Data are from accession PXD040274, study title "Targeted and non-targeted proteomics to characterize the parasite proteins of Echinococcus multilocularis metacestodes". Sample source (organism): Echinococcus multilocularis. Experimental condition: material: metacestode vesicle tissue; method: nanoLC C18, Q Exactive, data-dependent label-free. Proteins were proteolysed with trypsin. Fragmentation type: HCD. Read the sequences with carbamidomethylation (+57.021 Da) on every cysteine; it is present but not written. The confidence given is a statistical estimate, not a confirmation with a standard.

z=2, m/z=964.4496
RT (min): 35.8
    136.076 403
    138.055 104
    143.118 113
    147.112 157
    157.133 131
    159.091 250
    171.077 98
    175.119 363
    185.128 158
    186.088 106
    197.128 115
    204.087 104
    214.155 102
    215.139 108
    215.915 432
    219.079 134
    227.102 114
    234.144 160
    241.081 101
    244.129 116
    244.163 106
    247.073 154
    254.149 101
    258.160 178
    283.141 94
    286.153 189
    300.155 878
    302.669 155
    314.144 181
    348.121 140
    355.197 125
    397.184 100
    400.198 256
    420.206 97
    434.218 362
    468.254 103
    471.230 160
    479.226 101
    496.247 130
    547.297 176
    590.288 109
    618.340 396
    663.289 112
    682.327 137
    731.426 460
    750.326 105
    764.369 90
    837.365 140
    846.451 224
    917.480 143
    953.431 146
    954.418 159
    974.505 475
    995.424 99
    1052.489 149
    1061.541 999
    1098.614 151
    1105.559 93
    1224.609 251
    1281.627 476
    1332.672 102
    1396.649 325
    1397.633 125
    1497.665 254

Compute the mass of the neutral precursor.
1926.885 Da [(m/z − 1.00728) × 2].

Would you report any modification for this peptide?
No, none.

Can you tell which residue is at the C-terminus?
Residue: arginine (R).

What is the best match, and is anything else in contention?
  LADMTDGYSGADIAICVR (confidence 99%)

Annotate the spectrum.
175.119  y1
434.218  y3
547.297  y4
618.340  y5
731.426  y6
846.451  y7
917.480  y8
974.505  y9
1061.541  y10
1224.609  y11
1281.627  y12
1396.649  y13
185.128  b2
300.155  b3
157.133  a2
219.079  int(DM-CO)
247.073  int(DM)
348.121  int(DMT)
136.076  immonium Y

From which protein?
vesicle-fusing ATPase (EmuJ_000486200, A0A068XZF4), residues 322 to 339.

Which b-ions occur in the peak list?
b2 and b3.

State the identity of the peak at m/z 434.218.
m/z 434.218 is labelled y3, which refers to the last 3 residues (CVR), charge 1+.

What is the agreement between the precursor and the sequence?
The calculated m/z equals 964.4481; accordingly, the error equals +1.6 ppm.